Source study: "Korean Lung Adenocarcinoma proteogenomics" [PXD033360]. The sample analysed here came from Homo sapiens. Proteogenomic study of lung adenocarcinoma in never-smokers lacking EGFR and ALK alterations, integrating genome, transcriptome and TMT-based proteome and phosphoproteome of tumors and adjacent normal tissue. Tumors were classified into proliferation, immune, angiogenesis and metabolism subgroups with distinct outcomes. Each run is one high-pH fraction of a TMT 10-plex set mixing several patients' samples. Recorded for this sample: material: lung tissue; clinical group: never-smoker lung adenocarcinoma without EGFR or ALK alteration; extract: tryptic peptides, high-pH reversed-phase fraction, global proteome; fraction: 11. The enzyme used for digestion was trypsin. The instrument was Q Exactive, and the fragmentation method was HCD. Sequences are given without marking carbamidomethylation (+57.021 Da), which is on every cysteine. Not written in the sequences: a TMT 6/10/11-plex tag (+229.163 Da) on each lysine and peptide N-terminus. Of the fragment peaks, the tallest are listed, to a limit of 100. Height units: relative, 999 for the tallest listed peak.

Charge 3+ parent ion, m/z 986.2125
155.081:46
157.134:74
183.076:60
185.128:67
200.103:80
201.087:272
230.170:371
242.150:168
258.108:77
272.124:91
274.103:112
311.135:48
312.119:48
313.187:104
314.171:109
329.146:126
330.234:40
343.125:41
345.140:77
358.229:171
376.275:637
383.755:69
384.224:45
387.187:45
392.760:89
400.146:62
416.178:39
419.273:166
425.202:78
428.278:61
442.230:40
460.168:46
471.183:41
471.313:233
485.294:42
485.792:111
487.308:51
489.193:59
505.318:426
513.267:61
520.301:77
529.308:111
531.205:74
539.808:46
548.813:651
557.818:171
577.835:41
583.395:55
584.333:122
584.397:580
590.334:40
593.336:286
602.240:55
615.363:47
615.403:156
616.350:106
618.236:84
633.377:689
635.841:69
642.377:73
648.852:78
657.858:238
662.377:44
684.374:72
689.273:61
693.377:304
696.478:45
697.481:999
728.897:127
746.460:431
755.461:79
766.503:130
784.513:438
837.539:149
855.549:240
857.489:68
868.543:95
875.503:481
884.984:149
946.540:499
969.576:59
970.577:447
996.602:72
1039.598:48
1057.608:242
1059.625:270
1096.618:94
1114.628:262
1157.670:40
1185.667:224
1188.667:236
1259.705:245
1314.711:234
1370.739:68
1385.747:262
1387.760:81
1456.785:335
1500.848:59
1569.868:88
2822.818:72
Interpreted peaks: y1 376.275 | y2 505.318 | y3 633.377 | y4 746.460 | y5 875.503 | y6 946.540 | y7 1059.625 | y8 1188.667 | y9 1259.705 | y10 1387.760 | y11 1500.848 | b1 358.229 | b2 471.313 | b3 584.397 | b4 697.481 | b5 784.513 | b6 855.549 | b7 970.577 | b8 1057.608 | b9 1114.628 | b10 1185.667 | b11 1314.711 | b12 1385.747 | b13 1456.785 | b14 1569.868 | y2-H2O 487.308 | y3-H2O 615.363 | y3-NH3 616.350 | y5-H2O 857.489 | y10-NH3 1370.739 | b5-H2O 766.503 | b6-H2O 837.539 | b8-H2O 1039.598 | b9-H2O 1096.618 | a1 330.234 | a10 1157.670 | int(AL-CO) 157.134 | int(AE-H2O) 183.076 | int(AL) 185.128 | int(QA) 200.103 | int(AE) 201.087 | int(LQ) 242.150 | int(QE) 258.108 | int(AEA) 272.124 | int(SAD) 274.103 | int(QAE-H2O) 311.135 | int(ALQ) 313.187 | int(AEL) 314.171 | int(QAE) 329.146 | int(SGAE) 345.140 | int(AALQ) 384.224 | int(LSAD) 387.187 | int(LQAE) 442.230 | intact tag 230.170
Assignment: QLLLSADSGAEAALQAELAEIQEK [99%]
Molecular formula: C123[13C]8H220N30[15N]2O44
Matched intensity: 71%
Bonds covered: 23 of 23
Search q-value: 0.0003
Organism: Homo sapiens
Measured neutral mass: 2955.616 Da